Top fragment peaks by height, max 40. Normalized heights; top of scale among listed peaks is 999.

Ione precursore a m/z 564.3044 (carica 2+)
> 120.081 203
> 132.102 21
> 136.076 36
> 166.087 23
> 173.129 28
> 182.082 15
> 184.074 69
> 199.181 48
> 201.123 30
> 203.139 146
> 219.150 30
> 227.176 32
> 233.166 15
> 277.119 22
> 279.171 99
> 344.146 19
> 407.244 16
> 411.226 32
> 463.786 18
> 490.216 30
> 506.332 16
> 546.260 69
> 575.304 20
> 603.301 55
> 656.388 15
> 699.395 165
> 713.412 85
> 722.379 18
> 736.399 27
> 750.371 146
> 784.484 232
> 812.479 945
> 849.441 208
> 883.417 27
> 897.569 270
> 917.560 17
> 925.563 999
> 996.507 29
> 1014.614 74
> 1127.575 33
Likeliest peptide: SHHQIFVFI
Confidence: 99%
Modified residues: none
Cleavages seen: 5 of 8
Protein: Membralin (TMEM259, Q4ZIN3)
Species: Homo sapiens
Peaks accounted for: 132.102 [y1], 279.171 [y2], 490.216 [b4], 603.301 [b5], 750.371 [b6], 849.441 [b7], 996.507 [b8], 344.146 [b3-H2O], 575.304 [a5], 722.379 [a6], 120.081 [Imm-F]

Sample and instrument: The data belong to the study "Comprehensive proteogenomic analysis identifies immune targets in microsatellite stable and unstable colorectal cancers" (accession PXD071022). The origin of the sample is Homo sapiens. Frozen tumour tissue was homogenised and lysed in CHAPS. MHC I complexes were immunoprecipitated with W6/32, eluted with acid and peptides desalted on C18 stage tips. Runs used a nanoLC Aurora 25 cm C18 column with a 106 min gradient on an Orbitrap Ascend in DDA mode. Sample conditions: material: primary tumor tissue (colon); clinical group: colorectal adenocarcinoma; extract: HLA class I peptides (W6/32 immunoprecipitation). These are peptides measured without any protease digest. The experiment used Orbitrap Ascend as its mass spectrometer.